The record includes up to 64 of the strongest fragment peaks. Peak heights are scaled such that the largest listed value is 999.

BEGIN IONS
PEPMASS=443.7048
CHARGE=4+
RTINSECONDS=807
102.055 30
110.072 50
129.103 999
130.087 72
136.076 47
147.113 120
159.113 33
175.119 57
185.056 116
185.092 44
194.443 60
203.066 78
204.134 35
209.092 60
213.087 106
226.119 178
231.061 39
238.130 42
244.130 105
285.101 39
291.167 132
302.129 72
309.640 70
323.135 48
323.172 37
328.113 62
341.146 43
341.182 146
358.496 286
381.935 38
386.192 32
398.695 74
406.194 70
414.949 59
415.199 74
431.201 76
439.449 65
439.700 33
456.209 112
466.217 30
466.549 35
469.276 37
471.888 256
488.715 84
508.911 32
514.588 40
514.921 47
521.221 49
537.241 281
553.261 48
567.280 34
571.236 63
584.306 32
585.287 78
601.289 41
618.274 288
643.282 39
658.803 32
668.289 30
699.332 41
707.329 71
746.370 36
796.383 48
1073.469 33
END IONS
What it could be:
1) DDKPDKPDDKPDDSGK, probability 99%
Mods: none
Matched intensity: 79%
Backbone bonds with an ion: 15 of 15
Neutral mass: 1770.790 Da
What each peak is: y1 (147.113) | y2 (204.134) | y3 (291.167) | y4 (406.194) | y5 (521.221) | y6 (618.274) | y6 2+ (309.640) | y7 (746.370) | y8 2+ (431.201) | y9 2+ (488.715) | y10 (1073.469) | y10 2+ (537.241) | y10 3+ (358.496) | y11 2+ (601.289) | y12 2+ (658.803) | y13 2+ (707.329) | y13 3+ (471.888) | y14 3+ (514.588) | y14 4+ (386.192) | y15 4+ (414.949) | b2 (231.061) | b4 (456.209) | b5 (571.236) | b6 (699.332) | b7 (796.383) | b7 2+ (398.695) | y1-H2O (129.103) | y1-NH3 (130.087) | b3-H2O (341.146) | a2 (203.066) | prec-NH3 4+ (439.449) | internal PD-CO (185.092) | internal PD (213.087) | internal DK (244.130) | internal PDD (328.113) | internal DKP (341.182) | internal KPDK (469.276) | internal PDKPD (553.261) | internal PDKPDD (668.289) | y15 4+ 13C (415.199) | prec-NH3 4+ 13C (439.700) | y14 3+ 13C (514.921)

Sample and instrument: The sample comes from Homo sapiens. Sample conditions: material: saliva; clinical group: healthy; fraction: 5. The data were collected using HCD fragmentation.